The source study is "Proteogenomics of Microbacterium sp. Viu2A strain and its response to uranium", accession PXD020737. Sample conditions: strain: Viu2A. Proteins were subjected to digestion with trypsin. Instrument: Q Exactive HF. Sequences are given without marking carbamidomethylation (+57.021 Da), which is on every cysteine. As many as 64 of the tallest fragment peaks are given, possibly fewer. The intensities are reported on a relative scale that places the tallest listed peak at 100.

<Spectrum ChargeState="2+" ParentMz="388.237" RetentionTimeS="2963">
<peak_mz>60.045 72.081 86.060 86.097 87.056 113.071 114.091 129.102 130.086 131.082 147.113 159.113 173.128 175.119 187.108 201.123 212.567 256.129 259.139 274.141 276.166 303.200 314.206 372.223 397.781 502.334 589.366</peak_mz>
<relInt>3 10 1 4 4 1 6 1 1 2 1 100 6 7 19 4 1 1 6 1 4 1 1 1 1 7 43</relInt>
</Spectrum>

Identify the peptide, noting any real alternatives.
SVSLLTR - very likely, 95%

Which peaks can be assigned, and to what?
{"159.113": "a2", "589.366": "y5", "187.108": "b2", "72.081": "V immonium", "175.119": "y1", "502.334": "y4", "259.139": "y2-NH3", "173.128": "int SL-CO", "86.097": "L/I immonium", "201.123": "int SL", "276.166": "y2", "60.045": "a1", "372.223": "y3-NH3", "256.129": "b3-H2O", "274.141": "b3", "314.206": "int SLL"}

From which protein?
Small ribosomal subunit protein uS2 (rpsB, A0A147EVH8, Microbacterium testaceum), residues 210 to 216 (not unique: other genes encoding it, 1).

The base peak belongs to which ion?
m/z 159.113 represents a2, namely the first 2 residues (SV), charge 1+, minus CO.

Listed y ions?
y1, y2, y4 and y5.

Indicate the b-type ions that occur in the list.
b2 and b3.